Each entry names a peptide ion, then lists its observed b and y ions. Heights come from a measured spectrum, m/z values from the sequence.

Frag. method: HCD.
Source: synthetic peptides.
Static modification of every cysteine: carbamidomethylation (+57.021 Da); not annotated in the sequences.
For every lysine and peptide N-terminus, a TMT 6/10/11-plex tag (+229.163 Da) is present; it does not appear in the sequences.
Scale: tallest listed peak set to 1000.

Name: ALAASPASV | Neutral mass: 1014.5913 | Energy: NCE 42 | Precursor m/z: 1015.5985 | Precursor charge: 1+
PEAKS
[205.118, 40] = y2; [276.155, 10] = y3; [301.207, 1000] = b1; [373.208, 30] = y4
[414.291, 890] = b2; [485.328, 870] = b3; [556.366, 320] = b4; [643.398, 70] = b5
END

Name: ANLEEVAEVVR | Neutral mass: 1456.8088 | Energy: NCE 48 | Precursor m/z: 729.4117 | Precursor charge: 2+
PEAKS
[175.119, 970] = y1; [274.187, 130] = y2; [301.207, 440] = b1; [373.256, 310] = y3
[415.250, 540] = b2; [502.298, 60] = y4; [528.334, 370] = b3; [573.336, 100] = y5
[657.377, 690] = b4; [672.404, 180] = y6; [786.419, 1000] = b5; [801.446, 90] = y7
[885.488, 270] = b6; [930.489, 50] = y8; [956.525, 160] = b7; [1085.568, 70] = b8
[1157.616, 40] = y10; [1283.704, 30] = b10
END

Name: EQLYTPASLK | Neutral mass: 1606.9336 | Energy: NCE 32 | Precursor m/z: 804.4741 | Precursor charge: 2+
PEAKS
[359.213, 330] = b1; [372.744, 10] = y5(2+); [376.276, 480] = y1; [487.271, 480] = b2
[489.360, 220] = y2; [576.392, 190] = y3; [600.355, 460] = b3; [647.429, 60] = y4
[744.482, 1000] = y5; [763.419, 530] = b4; [845.529, 390] = y6; [864.466, 570] = b5
[961.519, 10] = b6; [1008.593, 310] = y7; [1032.556, 90] = b7; [1119.588, 120] = b8
[1121.677, 120] = y8; [1232.672, 120] = b9; [1249.735, 110] = y9
END

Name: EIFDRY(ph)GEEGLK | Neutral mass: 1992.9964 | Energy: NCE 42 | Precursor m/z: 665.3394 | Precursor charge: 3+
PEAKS
[245.184, 30] = y2(2+); [359.213, 870] = b1; [376.276, 1000] = y1; [445.750, 140] = b5(2+)
[472.297, 530] = b2; [489.360, 170] = y2; [546.381, 580] = y3; [595.776, 30] = b7(2+)
[619.365, 310] = b3; [630.813, 400] = y8(2+); [660.297, 100] = b8(2+); [675.424, 270] = y4
[688.326, 80] = y9(2+); [724.818, 60] = b9(2+); [734.392, 480] = b4; [753.329, 100] = b10(2+)
[761.861, 50] = y10(2+); [804.466, 40] = y5; [809.871, 40] = b11(2+); [818.403, 80] = y11(2+)
[861.488, 190] = y6; [1104.518, 70] = y7
END

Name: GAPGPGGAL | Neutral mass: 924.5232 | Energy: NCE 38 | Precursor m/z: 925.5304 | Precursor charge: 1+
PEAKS
[132.102, 20] = y1; [203.139, 10] = y2; [260.160, 20] = y3; [287.192, 520] = b1
[317.182, 30] = y4; [358.229, 1000] = b2; [414.235, 460] = y5; [455.282, 90] = b3
[471.256, 200] = y6; [512.303, 310] = b4; [568.309, 670] = y7; [609.356, 10] = b5
[639.346, 40] = y8; [666.377, 80] = b6; [723.399, 120] = b7; [794.436, 60] = b8
END

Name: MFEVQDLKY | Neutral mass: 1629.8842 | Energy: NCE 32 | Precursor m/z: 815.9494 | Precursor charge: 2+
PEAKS
[361.211, 350] = b1; [508.279, 210] = b2; [539.339, 280] = y2; [637.322, 450] = b3
[652.423, 740] = y3; [725.412, 600] = b8(2+); [736.390, 290] = b4; [767.450, 210] = y4
[864.449, 170] = b5; [895.509, 290] = y5; [979.476, 1000] = b6; [994.577, 300] = y6
[1092.560, 240] = b7; [1123.620, 200] = y7; [1270.688, 420] = y8
END

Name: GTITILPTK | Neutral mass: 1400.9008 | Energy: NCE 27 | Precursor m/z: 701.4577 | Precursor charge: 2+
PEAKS
[287.192, 60] = b1; [376.276, 130] = y1; [388.239, 110] = b2; [477.323, 40] = y2
[501.323, 230] = b3; [574.376, 1000] = y3; [602.371, 190] = b4; [687.460, 530] = y4
[715.455, 450] = b5; [800.544, 110] = y5; [828.539, 710] = b6; [901.592, 160] = y6
[1014.676, 50] = y7; [1115.724, 30] = y8
END

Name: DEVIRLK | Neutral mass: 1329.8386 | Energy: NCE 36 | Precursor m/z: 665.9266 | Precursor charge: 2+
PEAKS
[345.197, 360] = b1; [376.276, 270] = y1; [379.776, 20] = y4(2+); [421.750, 70] = b5(2+)
[429.310, 120] = y5(2+); [474.240, 160] = b2; [478.292, 30] = b6(2+); [489.360, 170] = y2
[493.832, 1000] = y6(2+); [573.308, 110] = b3; [686.392, 80] = b4; [758.545, 50] = y4
[842.493, 90] = b5; [857.613, 110] = y5; [955.577, 60] = b6; [986.656, 210] = y6
END

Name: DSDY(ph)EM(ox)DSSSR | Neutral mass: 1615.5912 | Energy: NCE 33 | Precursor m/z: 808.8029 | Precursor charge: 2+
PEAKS
[175.119, 180] = y1; [262.151, 80] = y2; [345.197, 450] = b1; [349.183, 80] = y3
[432.229, 80] = b2; [436.215, 1000] = y4; [547.256, 430] = b3; [551.242, 80] = y5
[698.277, 50] = y6; [790.286, 80] = b4; [919.328, 170] = b5; [1066.364, 30] = b6
[1070.350, 90] = y8; [1181.391, 190] = b7; [1272.409, 80] = y10
END